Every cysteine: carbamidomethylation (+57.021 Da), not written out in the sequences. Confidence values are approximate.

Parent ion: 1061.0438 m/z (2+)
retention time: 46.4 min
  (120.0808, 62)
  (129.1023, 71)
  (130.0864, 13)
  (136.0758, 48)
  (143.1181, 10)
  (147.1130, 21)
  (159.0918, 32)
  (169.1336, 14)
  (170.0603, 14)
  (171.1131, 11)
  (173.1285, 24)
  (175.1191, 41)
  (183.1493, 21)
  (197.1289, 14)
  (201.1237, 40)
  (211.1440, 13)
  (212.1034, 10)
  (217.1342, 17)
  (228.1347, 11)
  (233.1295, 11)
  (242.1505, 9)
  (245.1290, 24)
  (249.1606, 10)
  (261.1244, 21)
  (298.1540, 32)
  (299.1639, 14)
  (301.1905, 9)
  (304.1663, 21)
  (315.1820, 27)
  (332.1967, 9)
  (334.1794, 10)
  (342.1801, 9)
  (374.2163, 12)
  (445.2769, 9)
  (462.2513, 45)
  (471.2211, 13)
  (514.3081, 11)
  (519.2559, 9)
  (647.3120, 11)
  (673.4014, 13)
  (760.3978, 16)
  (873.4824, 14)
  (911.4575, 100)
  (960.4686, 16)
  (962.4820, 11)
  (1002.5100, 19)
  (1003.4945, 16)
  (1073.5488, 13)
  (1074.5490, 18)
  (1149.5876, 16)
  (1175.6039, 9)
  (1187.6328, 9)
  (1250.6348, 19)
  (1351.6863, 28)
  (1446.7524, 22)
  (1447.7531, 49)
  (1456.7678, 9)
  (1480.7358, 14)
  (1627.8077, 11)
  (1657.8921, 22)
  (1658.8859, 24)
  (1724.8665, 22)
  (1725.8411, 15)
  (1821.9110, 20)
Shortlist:
* SLVPPFETTFELLQTQDR (confidence 0.99)
Modifications: none
Theoretical neutral mass: 2120.0790 Da
Cleavages seen: 14 of 17
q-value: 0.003
Species: Gallus gallus
Precursor neutral mass: 2120.073 Da
Cleavage: one end was not made by the enzyme
Interpreted peaks:
* 175.1191 = y1
* 519.2559 = y4
* 647.3120 = y5
* 760.3978 = y6
* 873.4824 = y7
* 1002.5100 = y8
* 1149.5876 = y9
* 1250.6348 = y10
* 1351.6863 = y11
* 1480.7358 = y12
* 1627.8077 = y13
* 1724.8665 = y14
* 1821.9110 = y15
* 911.4575 = y15 2+
* 201.1237 = b2
* 1456.7678 = b13-H2O
* 173.1285 = a2
* 342.1801 = PPF internal
* 120.0808 = F immonium

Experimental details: The peptides come from proteins digested with trypsin. Measured on Q Exactive HF (HCD).